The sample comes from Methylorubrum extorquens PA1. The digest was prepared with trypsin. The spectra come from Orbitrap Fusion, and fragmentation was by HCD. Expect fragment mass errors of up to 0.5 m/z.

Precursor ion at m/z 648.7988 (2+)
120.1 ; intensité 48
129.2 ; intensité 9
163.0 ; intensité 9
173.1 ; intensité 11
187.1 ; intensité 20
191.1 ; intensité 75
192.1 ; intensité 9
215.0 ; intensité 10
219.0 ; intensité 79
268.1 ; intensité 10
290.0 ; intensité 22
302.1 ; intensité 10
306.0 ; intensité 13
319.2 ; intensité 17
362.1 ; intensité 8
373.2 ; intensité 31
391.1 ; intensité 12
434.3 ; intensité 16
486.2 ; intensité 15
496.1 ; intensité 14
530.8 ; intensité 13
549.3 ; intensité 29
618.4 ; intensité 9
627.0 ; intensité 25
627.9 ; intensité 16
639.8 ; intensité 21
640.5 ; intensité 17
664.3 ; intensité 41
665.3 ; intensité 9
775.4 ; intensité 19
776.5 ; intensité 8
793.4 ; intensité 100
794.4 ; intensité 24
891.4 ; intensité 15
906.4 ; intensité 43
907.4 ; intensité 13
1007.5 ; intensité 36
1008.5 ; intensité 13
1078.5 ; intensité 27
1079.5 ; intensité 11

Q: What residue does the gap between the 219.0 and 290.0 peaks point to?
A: Peak-to-peak difference 71.0; matches alanine (A), residue mass 71.0.

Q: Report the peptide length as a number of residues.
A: Residue count: 11.

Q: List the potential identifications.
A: AFATIEDDQMR
Certainty: confident

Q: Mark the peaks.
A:
434.3  y(3)
549.3  y(4)
664.3  y(5)
793.4  y(6)
906.4  y(7)
1007.5  y(8)
1078.5  y(9)
219.0  b(2)
290.0  b(3)
391.1  b(4)
775.4  y(6)-H2O
530.8  y(9)-H2O^2
373.2  b(4)-H2O
486.2  b(5)-H2O
191.1  a(2)
639.8  precursor-H2O^2
120.1  imm. F
665.3  y(5) M+1
776.5  y(6)-H2O M+1
794.4  y(6) M+1
907.4  y(7) M+1
1008.5  y(8) M+1
1079.5  y(9) M+1

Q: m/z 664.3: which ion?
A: m/z 664.3, ion y(5), the last 5 residues (DDQMR), charge 1+.

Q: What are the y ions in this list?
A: y3, y4, y5, y6, y7, y8 and y9.

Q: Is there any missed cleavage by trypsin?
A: No missed cleavages.